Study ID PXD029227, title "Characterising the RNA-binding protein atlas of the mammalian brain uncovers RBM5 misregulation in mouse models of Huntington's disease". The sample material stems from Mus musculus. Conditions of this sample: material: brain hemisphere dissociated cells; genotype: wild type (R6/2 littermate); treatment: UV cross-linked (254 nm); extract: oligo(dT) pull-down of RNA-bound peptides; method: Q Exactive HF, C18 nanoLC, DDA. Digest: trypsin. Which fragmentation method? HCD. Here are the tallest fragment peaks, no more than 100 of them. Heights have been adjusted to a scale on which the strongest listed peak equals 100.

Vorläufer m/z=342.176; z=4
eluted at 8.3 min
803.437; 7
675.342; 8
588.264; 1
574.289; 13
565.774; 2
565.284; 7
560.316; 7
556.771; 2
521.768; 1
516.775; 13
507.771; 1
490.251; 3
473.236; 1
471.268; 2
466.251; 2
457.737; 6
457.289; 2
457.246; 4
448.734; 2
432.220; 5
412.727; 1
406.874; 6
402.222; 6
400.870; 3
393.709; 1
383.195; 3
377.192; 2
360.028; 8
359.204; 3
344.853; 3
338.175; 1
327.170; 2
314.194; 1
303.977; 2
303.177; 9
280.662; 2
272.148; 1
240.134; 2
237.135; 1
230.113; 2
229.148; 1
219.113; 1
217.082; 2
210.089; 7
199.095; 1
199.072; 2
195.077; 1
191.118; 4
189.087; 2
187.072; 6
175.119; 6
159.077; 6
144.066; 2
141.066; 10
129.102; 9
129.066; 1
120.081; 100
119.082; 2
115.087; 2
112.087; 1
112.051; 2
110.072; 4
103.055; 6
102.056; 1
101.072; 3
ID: FADTQKDKEQR
Probability: 99%
Modified residues: none
Molecular formula: C57H92N18O21
Theoretical neutral mass: 1364.6684 Da
Cleavages seen: 10 of 10
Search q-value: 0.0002
Source protein: CUGBP Elav-like family member 2 (Celf2, Q9Z0H4)
Location: 209-219
Organism: Mus musculus
Ion assignments: immonium F = 120.081 | y9 2+ = 574.289 | y8 2+ = 516.775 | y2 = 303.177 | y5 = 675.342 | y9-H2O 2+ = 565.284 | y6 = 803.437 | y4 = 560.316 | y6 2+ = 402.222 | y7-NH3 2+ = 457.737 | internal AD-CO = 159.077 | y10 3+ = 406.874 | y1 = 175.119 | internal AD = 187.072 | y3 = 432.220 | a2 = 191.118 | y7-H2O 2+ = 457.246 | immonium Q = 101.072 | y9 3+ = 383.195 | y8 3+ = 344.853 | internal TQ = 230.113 | internal DT-CO = 189.087 | y9-NH3 2+ = 565.774 | y7 2+ = 466.251 | internal DT-H2O = 199.072 | internal DT = 217.082 | y4 2+ = 280.662 | y6-NH3 2+ = 393.709 | y8-H2O 2+ = 507.771 | y5 2+ = 338.175 | b2 = 219.113 | y4-NH3 2+ = 272.148 | internal DTQK = 473.236 | immonium R-NH3 = 112.087 | immonium E = 102.056